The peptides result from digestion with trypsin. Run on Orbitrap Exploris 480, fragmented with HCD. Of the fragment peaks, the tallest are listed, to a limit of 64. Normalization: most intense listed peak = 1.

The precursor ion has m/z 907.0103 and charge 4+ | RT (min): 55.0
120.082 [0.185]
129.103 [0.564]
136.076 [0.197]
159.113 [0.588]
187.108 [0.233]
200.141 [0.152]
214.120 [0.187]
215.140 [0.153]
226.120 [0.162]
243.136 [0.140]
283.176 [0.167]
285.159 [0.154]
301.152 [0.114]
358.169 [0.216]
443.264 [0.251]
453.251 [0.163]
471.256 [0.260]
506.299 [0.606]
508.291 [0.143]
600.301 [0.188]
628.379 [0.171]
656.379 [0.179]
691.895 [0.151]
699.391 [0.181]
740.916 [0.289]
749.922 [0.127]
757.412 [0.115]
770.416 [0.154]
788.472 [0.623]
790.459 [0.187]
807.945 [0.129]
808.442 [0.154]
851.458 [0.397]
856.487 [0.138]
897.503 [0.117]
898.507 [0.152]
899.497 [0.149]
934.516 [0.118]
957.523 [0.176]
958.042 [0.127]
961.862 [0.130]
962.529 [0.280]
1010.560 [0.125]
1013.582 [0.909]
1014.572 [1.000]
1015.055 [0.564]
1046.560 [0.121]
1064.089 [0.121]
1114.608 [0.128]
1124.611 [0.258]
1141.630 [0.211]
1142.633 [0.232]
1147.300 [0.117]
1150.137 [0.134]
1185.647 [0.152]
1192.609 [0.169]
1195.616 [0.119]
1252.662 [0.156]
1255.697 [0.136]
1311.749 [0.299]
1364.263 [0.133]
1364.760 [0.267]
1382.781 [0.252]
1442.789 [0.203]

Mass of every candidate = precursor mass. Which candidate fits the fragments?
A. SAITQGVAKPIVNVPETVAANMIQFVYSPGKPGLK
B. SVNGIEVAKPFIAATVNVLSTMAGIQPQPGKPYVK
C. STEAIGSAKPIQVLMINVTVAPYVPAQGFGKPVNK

Candidate B.

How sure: 99%
Peaks accounted for: 506.299 y4 | 788.472 y7 | 1013.582 y9 | 1141.630 y10 | 1311.749 y12 | 656.379 y12 2+ | 1382.781 y13 | 691.895 y13 2+ | 757.412 y14 2+ | 807.945 y15 2+ | 851.458 y16 2+ | 957.523 y18 2+ | 1064.089 y20 2+ | 1114.608 y21 2+ | 1150.137 y22 2+ | 1185.647 y23 2+ | 1364.263 y26 2+ | 187.108 b2 | 301.152 b3 | 358.169 b4 | 471.256 b5 | 600.301 b6 | 770.416 b8 | 898.507 b9 | 1142.633 b11 | 1255.697 b12 | 699.391 b14 2+ | 749.922 b15 2+ | 856.487 b17 2+ | 129.103 y1-H2O | 899.497 y8-NH3 | 453.251 b5-H2O | 1124.611 b11-H2O | 740.916 b15-H2O 2+ | 790.459 b16-H2O 2+ | 897.503 b18-NH3 2+ | 159.113 a2 | 443.264 a5 | 200.141 int. AK | 214.120 int. VN | 215.140 int. IE-CO | 226.120 int. QP | 243.136 int. IE | 283.176 int. PGK | 285.159 int. NGI | 508.291 int. PQPGK | 120.082 immonium F | 136.076 immonium Y | 808.442 y15 2+ iso1 | 1364.760 y26 2+ iso1